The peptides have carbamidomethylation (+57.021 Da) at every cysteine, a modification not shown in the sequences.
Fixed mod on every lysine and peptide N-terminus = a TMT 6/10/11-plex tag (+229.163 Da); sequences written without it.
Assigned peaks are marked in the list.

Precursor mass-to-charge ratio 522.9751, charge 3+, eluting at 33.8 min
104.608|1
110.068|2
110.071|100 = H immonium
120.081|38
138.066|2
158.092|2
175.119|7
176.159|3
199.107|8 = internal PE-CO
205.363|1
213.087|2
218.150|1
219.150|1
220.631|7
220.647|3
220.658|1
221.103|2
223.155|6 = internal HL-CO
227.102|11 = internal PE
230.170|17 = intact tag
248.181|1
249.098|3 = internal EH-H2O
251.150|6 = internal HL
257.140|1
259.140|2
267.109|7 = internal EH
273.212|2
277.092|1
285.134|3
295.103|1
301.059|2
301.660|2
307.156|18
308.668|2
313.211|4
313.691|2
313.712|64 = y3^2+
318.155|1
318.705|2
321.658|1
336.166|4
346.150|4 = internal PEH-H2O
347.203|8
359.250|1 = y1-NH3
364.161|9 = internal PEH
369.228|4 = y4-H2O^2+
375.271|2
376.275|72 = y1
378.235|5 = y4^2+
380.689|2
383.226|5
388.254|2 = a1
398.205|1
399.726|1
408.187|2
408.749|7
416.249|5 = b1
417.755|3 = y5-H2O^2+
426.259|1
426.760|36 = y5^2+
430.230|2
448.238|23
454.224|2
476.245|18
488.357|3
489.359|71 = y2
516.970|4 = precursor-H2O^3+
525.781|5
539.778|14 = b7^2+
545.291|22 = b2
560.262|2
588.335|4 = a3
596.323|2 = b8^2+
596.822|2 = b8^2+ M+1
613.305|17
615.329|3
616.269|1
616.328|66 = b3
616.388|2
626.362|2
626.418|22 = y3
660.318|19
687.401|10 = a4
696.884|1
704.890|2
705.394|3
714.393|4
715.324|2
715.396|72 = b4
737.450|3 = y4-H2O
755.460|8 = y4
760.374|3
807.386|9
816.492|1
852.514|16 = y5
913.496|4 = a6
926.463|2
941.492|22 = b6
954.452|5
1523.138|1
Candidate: WEAVPEHLK
Conf.: very strong, 99%
Mods: only the fixed ones; Calculated mass: 1565.8972 Da; Precursor error: +4.0 ppm; Backbone bonds with an ion: 8 of 8; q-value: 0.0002; Source protein: C4-dicarboxylate ABC transporter (DQK91_17960, A0A6P1ZCY8); Taxon: Oceanidesulfovibrio marinus; Neutral mass: 1565.903 Da

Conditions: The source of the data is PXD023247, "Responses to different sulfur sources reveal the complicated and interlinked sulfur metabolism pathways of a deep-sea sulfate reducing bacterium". Sample from Oceanidesulfovibrio marinus. Experimental condition: run type: fraction series; strain: CS1; material: cells. The protein sample was treated with trypsin for digestion. How were the spectra acquired? On Q Exactive Plus, using HCD.